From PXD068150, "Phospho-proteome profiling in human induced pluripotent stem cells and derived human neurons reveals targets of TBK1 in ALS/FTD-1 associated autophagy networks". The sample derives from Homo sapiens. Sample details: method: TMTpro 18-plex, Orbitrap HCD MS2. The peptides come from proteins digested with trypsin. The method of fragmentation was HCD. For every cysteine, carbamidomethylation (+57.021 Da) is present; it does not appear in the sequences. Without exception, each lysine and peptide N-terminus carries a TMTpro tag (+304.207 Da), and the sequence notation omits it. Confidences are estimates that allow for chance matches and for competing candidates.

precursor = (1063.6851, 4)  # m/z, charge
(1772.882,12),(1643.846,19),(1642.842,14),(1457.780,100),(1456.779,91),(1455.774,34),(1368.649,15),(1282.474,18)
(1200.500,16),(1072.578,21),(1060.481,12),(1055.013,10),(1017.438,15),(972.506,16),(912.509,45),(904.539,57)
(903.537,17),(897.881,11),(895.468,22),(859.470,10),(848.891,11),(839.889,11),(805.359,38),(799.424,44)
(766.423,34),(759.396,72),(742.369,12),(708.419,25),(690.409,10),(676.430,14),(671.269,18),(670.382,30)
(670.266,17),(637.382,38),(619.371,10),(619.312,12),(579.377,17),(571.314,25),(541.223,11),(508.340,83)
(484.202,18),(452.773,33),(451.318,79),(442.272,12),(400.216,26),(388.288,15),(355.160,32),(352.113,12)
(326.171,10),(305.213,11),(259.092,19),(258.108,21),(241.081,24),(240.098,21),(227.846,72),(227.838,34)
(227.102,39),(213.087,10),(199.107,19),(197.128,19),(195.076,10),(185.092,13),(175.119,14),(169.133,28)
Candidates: no reliable match
Neutral mass: 4250.711 Da